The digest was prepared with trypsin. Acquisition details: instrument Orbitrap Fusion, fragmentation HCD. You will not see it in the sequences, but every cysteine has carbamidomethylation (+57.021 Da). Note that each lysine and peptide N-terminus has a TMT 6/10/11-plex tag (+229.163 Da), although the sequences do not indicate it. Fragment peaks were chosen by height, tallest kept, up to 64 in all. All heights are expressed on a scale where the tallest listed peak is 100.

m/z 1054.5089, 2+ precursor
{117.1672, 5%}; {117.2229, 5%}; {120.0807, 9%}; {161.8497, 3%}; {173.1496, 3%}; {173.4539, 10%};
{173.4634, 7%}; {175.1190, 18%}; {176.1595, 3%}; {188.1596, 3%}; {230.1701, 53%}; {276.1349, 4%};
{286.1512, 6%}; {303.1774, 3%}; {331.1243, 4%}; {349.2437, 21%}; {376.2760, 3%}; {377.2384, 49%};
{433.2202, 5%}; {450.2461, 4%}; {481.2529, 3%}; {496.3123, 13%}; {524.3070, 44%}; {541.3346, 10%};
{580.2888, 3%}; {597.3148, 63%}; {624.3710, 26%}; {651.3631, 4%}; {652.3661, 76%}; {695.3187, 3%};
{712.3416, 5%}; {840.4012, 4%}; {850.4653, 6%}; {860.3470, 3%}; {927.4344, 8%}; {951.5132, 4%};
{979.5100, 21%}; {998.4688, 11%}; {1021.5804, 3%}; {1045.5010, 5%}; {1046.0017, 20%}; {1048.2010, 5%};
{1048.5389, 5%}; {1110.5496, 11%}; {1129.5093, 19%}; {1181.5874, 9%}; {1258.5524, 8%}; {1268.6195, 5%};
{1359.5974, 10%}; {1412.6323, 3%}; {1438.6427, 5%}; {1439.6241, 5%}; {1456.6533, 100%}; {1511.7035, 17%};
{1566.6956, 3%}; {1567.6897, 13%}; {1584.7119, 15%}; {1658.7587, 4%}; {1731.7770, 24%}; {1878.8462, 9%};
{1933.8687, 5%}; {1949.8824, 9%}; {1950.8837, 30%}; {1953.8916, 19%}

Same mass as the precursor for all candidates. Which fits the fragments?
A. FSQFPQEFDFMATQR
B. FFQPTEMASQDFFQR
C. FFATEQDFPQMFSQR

The peptide is FFQPTEMASQDFFQR (B). Match counts for b and y ions: 5 for A, 24 for B and 8 for C.

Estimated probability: 0.99
Explained peaks: {"y1 +R": 175.1190, "y2 +Q": 303.1774, "y3 +F": 450.2461, "y4 +F": 597.3148, "y5 +D": 712.3416, "y6 +Q": 840.4012, "y7 +S": 927.4344, "y8 +A": 998.4688, "y9 +M": 1129.5093, "y10 +E": 1258.5524, "y11 +T": 1359.5974, "y12 +P": 1456.6533, "y13 +Q": 1584.7119, "y14 +F": 1731.7770, "b1 +F": 377.2384, "b2 +F": 524.3070, "b3 +Q": 652.3661, "b5 +PT": 850.4653, "b6 +E": 979.5100, "b7 +M": 1110.5496, "b8 +A": 1181.5874, "b9 +S": 1268.6195, "b11 +QD": 1511.7035, "b12 +F": 1658.7587, "y2-17": 286.1512, "y3-17": 433.2202, "y4-17": 580.2888, "y5-17": 695.3187, "y12-18": 1438.6427, "y12-17": 1439.6241, "y13-18": 1566.6956, "y13-17": 1567.6897, "a1": 349.2437, "a2": 496.3123, "a3": 624.3710, "a6": 951.5132, "p-18(2+)": 1045.5010, "p-17(2+)": 1046.0017, "internal FQ": 276.1349, "internal SQD": 331.1243, "Imm-F": 120.0807, "whole tag": 230.1701}